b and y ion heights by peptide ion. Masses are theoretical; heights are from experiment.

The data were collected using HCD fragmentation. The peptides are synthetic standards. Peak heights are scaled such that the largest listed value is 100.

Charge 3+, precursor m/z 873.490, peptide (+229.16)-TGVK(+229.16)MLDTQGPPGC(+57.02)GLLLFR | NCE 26
-----
> 175.12=11 <y(1)>
> 331.22=3 <b(1)>
> 422.79=4 <b(4)^2+>
> 435.27=3 <y(3)>
> 487.31=2 <b(3)>
> 488.31=5 <b(5)^2+>
> 516.79=2 <y(9)^2+>
> 544.85=11 <b(6)^2+>
> 548.36=2 <y(4)>
> 565.31=23 <y(10)^2+>
> 593.82=5 <y(11)^2+>
> 602.36=100 <b(7)^2+>
> 652.89=11 <b(8)^2+>
> 657.85=2 <y(12)^2+>
> 708.38=2 <y(13)^2+>
> 716.92=37 <b(9)^2+>
> 718.46=3 <y(6)>
> 745.43=48 <b(10)^2+>
> 793.95=9 <b(11)^2+>
> 870.99=2 <b(13)^2+>
> 935.51=3 <y(8)>
> 951.00=2 <b(14)^2+>
> 1032.57=8 <y(9)>
> 1036.06=6 <b(16)^2+>
> 1066.58=3 <y(17)^2+>
> 1092.60=7 <b(17)^2+>
> 1129.62=16 <y(10)>
> 1149.14=5 <b(18)^2+>
> 1186.64=17 <y(11)>
> 1203.72=3 <b(7)>
> 1222.68=6 <b(19)^2+>
> 1304.76=2 <b(8)>
> 1314.70=2 <y(12)>
> 1415.75=21 <y(13)>
> 1432.82=2 <b(9)>
> 1530.77=2 <y(14)>
-----

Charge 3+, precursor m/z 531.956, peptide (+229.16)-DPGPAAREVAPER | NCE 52
-----
> 175.12=93 <y(1)>
> 304.16=4 <y(2)>
> 345.20=100 <b(1)>
> 401.21=21 <y(3)>
> 442.25=11 <b(2)>
> 447.75=10 <b(7)^2+>
> 464.25=1 <y(8)^2+>
> 472.25=20 <y(4)>
> 499.27=96 <b(3)>
> 512.27=14 <b(8)^2+>
> 561.81=7 <b(9)^2+>
> 571.32=21 <y(5)>
> 576.81=3 <y(11)^2+>
> 596.32=5 <b(4)>
> 597.33=3 <b(10)^2+>
> 625.34=15 <y(12)^2+>
> 667.36=18 <b(5)>
> 700.36=16 <y(6)>
> 738.40=4 <b(6)>
-----

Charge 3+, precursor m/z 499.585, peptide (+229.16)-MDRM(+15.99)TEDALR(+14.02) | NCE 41
-----
> 189.13=100 <y(1)>
> 302.22=9 <y(2)>
> 316.67=24 <b(3)^2+>
> 361.21=18 <b(1)>
> 373.26=83 <y(3)>
> 476.24=50 <b(2)>
> 488.28=39 <y(4)>
> 562.75=8 <b(7)^2+>
> 598.27=4 <b(8)^2+>
> 617.33=60 <y(5)>
> 718.37=26 <y(6)>
-----

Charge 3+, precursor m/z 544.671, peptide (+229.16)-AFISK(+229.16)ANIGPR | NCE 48
-----
> 175.12=51 <y(1)>
> 272.17=24 <y(2)>
> 301.21=100 <b(1)>
> 329.19=34 <y(3)>
> 442.28=18 <y(4)>
> 448.28=83 <b(2)>
> 492.81=2 <y(7)^2+>
> 503.33=37 <b(5)^2+>
> 536.33=7 <y(8)^2+>
> 538.85=23 <b(6)^2+>
> 556.32=11 <y(5)>
> 561.36=34 <b(3)>
> 592.87=4 <y(9)^2+>
> 595.87=43 <b(7)^2+>
> 627.36=14 <y(6)>
> 648.39=14 <b(4)>
> 652.41=2 <b(8)^2+>
> 666.40=10 <y(10)^2+>
> 984.62=2 <y(7)>
> 1071.65=6 <y(8)>
-----

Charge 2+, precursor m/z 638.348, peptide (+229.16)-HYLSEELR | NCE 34
-----
> 175.12=70 <y(1)>
> 288.20=100 <y(2)>
> 367.23=48 <b(1)>
> 417.25=22 <y(3)>
> 494.75=13 <b(6)^2+>
> 530.29=32 <b(2)>
> 633.32=14 <y(5)>
> 643.38=25 <b(3)>
> 730.41=9 <b(4)>
> 746.40=14 <y(6)>
> 859.45=38 <b(5)>
> 909.47=57 <y(7)>
> 988.49=63 <b(6)>
> 1101.58=16 <b(7)>
-----

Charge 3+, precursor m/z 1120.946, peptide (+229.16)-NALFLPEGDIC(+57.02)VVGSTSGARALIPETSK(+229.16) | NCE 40
-----
> 344.21=42 <b(1)>
> 376.28=21 <y(1)>
> 415.25=70 <b(2)>
> 463.31=9 <y(2)>
> 528.33=92 <b(3)>
> 564.36=16 <y(3)>
> 622.38=2 <y(9)^2+>
> 675.40=100 <b(4)>
> 686.41=2 <y(11)^2+>
> 693.40=2 <y(4)>
> 788.49=47 <b(5)>
> 790.45=61 <y(5)>
> 852.48=4 <y(15)^2+>
> 902.01=4 <y(16)^2+>
> 903.53=7 <y(6)>
> 951.55=3 <y(17)^2+>
> 1014.58=4 <b(7)>
> 1016.62=4 <y(7)>
> 1031.56=6 <y(18)^2+>
> 1087.66=5 <y(8)>
> 1088.10=15 <y(19)^2+>
> 1174.13=6 <y(21)^2+>
> 1186.63=11 <b(9)>
> 1287.18=24 <y(23)^2+>
> 1299.71=3 <b(10)>
> 1343.72=4 <y(24)^2+>
> 1458.85=2 <y(12)>
> 1459.75=2 <b(11)>
> 1703.95=4 <y(15)>
> 1803.02=2 <y(16)>
-----

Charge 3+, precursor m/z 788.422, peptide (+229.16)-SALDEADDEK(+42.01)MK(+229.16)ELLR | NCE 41
-----
> 175.12=92 <y(1)>
> 288.20=10 <y(2)>
> 317.20=50 <b(1)>
> 388.24=60 <b(2)>
> 401.29=30 <y(3)>
> 444.30=3 <y(5)^2+>
> 501.32=34 <b(3)>
> 509.82=3 <y(6)^2+>
> 530.33=12 <y(4)>
> 594.87=16 <y(7)^2+>
> 616.35=100 <b(4)>
> 659.39=35 <y(8)^2+>
> 716.91=22 <y(9)^2+>
> 745.39=38 <b(5)>
> 809.94=5 <y(11)^2+>
> 816.43=10 <b(6)>
> 874.46=7 <y(12)^2+>
> 887.59=6 <y(5)>
> 917.47=9 <b(12)^2+>
> 931.46=24 <b(7)>
> 931.97=3 <y(13)^2+>
> 981.99=7 <b(13)^2+>
> 1018.63=7 <y(6)>
> 1024.03=3 <y(15)^2+>
> 1046.48=23 <b(8)>
> 1095.07=5 <b(15)^2+>
> 1175.53=10 <b(9)>
> 1188.73=4 <y(7)>
> 1317.78=4 <y(8)>
> 1345.63=4 <b(10)>
> 1432.80=3 <y(9)>
> 1547.83=4 <y(10)>
> 1618.87=3 <y(11)>
-----

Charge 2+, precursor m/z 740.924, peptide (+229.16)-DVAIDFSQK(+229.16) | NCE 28
-----
> 345.20=37 <b(1)>
> 376.28=23 <y(1)>
> 444.27=31 <b(2)>
> 504.33=12 <y(2)>
> 515.30=38 <b(3)>
> 591.37=22 <y(3)>
> 628.39=36 <b(4)>
> 738.43=100 <y(4)>
> 743.41=97 <b(5)>
> 853.46=48 <y(5)>
> 890.48=9 <b(6)>
> 966.55=22 <y(6)>
> 977.51=10 <b(7)>
> 1037.58=32 <y(7)>
> 1105.57=10 <b(8)>
> 1136.65=16 <y(8)>
-----